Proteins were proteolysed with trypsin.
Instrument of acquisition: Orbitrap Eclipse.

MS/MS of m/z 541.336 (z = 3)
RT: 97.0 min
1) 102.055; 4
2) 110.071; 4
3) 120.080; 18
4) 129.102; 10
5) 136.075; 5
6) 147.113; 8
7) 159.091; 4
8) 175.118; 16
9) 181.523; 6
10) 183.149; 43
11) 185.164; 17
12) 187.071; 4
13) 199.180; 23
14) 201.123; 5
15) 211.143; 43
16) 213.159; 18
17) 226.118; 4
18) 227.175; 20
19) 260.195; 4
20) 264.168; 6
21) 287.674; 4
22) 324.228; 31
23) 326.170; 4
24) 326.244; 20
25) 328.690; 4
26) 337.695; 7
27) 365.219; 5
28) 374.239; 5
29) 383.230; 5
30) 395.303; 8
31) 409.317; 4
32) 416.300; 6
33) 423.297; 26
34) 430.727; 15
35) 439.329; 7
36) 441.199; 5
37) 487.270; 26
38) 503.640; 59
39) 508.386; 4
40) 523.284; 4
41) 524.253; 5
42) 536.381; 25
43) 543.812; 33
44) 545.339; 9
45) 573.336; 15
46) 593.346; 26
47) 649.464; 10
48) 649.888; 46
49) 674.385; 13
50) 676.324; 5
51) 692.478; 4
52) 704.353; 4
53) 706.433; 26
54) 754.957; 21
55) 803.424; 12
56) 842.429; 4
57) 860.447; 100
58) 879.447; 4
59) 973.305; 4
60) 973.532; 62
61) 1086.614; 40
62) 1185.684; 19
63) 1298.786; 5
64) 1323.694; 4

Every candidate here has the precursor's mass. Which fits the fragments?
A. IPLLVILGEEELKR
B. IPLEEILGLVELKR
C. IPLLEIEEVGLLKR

A, IPLLVILGEEELKR. Count of matched b and y ions: 21 for A, 9 for B and 10 for C.

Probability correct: 99%
Assignments:
ion	m/z
immonium E	102.055
y1	175.118
a2	183.149
internal LV-CO	185.164
internal GE	187.071
internal LL-CO	199.180
b2	211.143
internal LV	213.159
internal LL	227.175
y4-H2O^2	264.168
b3	324.228
internal LLV	326.244
y5-H2O^2	328.690
y5^2	337.695
y3	416.300
internal PLLV	423.297
y7^2	430.727
internal LLVI	439.329
y8^2	487.270
y13^3	503.640
a5	508.386
b5	536.381
y9^2	543.812
y4	545.339
y10^2	593.346
b6	649.464
y11^2	649.888
y5	674.385
y12^2	706.433
y13^2	754.957
y6	803.424
y7-H2O	842.429
y7	860.447
y8	973.532
y9	1086.614
y10	1185.684